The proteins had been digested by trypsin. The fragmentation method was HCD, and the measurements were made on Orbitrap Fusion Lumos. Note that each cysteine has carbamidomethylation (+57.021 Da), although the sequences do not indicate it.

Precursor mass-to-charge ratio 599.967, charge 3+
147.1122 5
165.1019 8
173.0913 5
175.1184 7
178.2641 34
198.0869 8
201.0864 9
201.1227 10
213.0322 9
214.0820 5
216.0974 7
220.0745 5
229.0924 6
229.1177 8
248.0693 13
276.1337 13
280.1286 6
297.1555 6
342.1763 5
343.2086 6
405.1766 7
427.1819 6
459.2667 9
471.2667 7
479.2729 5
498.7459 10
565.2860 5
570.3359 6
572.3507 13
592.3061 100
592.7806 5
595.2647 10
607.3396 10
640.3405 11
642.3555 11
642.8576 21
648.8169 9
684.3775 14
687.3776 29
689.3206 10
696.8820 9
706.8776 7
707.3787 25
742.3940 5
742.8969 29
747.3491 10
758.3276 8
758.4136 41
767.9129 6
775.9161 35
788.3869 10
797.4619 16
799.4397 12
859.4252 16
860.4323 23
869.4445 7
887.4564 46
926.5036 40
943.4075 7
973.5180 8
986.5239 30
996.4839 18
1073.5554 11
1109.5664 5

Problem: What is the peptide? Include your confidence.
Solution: SCGTIGLIHAVANNQDK 99%

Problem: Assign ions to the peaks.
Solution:
147.1122 y1
788.3869 y7
859.4252 y8
996.4839 y9
498.7459 y9++
640.3405 y12++
696.8820 y13++
775.9161 y15++
248.0693 b2
689.3206 b7
1109.5664 b11
220.0745 a2

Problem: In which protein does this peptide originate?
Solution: Ubiquitin carboxyl-terminal hydrolase (UCHL1, A0A096MWM7, Papio anubis), residues 209 to 225.

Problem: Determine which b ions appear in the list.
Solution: b2, b7 and b11.